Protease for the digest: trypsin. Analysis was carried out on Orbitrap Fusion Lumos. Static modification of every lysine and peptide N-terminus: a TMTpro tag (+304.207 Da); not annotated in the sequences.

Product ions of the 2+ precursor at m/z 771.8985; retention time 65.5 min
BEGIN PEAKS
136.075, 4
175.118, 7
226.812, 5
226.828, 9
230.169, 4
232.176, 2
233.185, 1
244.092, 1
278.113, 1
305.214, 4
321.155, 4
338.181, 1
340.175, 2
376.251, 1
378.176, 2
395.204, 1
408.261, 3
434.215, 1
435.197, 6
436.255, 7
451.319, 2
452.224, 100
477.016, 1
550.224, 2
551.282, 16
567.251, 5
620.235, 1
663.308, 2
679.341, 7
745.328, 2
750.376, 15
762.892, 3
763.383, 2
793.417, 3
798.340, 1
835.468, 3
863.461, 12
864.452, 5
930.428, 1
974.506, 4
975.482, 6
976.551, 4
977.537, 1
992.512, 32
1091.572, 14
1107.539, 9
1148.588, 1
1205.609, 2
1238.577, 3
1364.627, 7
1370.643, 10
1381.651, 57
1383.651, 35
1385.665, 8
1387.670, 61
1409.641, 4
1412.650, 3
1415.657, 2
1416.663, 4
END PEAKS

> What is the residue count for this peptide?
The peptide has 11 residues.

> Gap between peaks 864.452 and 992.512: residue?
A residue mass of 128.059, that of glutamine (Q), matches the observed gap of 128.060.

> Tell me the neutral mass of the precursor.
It comes to 1541.782 Da, via (m/z − 1.00728) × 2.

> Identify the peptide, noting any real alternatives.
- MDQALLDGGYR (almost certain)

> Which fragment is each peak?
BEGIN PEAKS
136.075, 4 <Imm-Y>
175.118, 7 <y1>
226.812, 5 <none>
226.828, 9 <none>
230.169, 4 <none>
232.176, 2 <none>
233.185, 1 <none>
244.092, 1 <int(DQ)>
278.113, 1 <int(GGY)>
305.214, 4 <whole tag>
321.155, 4 <y2-NH3>
338.181, 1 <y2>
340.175, 2 <none>
376.251, 1 <none>
378.176, 2 <y3-NH3>
395.204, 1 <y3>
408.261, 3 <a1>
434.215, 1 <y4-H2O>
435.197, 6 <y4-NH3>
436.255, 7 <b1>
451.319, 2 <none>
452.224, 100 <y4>
477.016, 1 <none>
550.224, 2 <y5-NH3>
551.282, 16 <b2>
567.251, 5 <y5>
620.235, 1 <none>
663.308, 2 <y6-NH3>
679.341, 7 <b3>
745.328, 2 <none>
750.376, 15 <b4>
762.892, 3 <p-H2O^2>
763.383, 2 <p-NH3^2>
793.417, 3 <y7>
798.340, 1 <none>
835.468, 3 <a5>
863.461, 12 <b5>
864.452, 5 <y8>
930.428, 1 <none>
974.506, 4 <y9-H2O>
975.482, 6 <y9-NH3>
976.551, 4 <b6>
977.537, 1 <none>
992.512, 32 <y9>
1091.572, 14 <b7>
1107.539, 9 <y10>
1148.588, 1 <b8>
1205.609, 2 <b9>
1238.577, 3 <none>
1364.627, 7 <none>
1370.643, 10 <none>
1381.651, 57 <none>
1383.651, 35 <none>
1385.665, 8 <none>
1387.670, 61 <none>
1409.641, 4 <none>
1412.650, 3 <none>
1415.657, 2 <none>
1416.663, 4 <none>
END PEAKS

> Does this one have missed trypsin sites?
No, none.

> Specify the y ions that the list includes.
y1, y2, y3, y4, y5, y7, y8, y9 and y10.

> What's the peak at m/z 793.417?
m/z 793.417 corresponds to y7, i.e. the last 7 residues (LLDGGYR), charge 1+.